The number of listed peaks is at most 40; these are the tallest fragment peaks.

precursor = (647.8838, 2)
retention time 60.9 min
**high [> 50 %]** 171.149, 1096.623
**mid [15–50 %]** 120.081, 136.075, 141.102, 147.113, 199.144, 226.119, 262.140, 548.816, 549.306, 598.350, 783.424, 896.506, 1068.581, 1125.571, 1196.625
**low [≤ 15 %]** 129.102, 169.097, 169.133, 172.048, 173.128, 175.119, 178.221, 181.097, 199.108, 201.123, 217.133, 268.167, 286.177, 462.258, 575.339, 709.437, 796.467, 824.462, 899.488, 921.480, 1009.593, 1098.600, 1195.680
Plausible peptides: {"VVSIIAELLSTK, carrying a sodium ion in place of a proton (+21.982 Da) at an undetermined site": 0.90}
Measured neutral mass: 1293.753 Da
Peak assignments: [(129.102, "y1-H2O+"), (147.113, "y1+"), (171.149, "a2+"), (173.128, "int SI-CO"), (199.144, "b2+"), (201.123, "int SI"), (268.167, "b3-H2O+"), (286.177, "b3+"), (548.816, "y10++"), (598.350, "y11++"), (783.424, "y7+"), (896.506, "y8+"), (1009.593, "y9+"), (1096.623, "y10+"), (1195.680, "y11+")]

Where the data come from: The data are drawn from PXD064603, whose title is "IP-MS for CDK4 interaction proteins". The sample was sourced from Homo sapiens. Conditions of this sample: strain: HEK-293T; material: cells; genotype: Flag-CDK4 overexpression; treatment: anti-Flag immunoprecipitation; time: 48 h after transfection; extract: Flag M2-agarose pull-down, SDS-PAGE. Enzymatic digestion was performed using trypsin. Fragmentation was carried out by HCD, with Orbitrap Fusion Lumos as the instrument.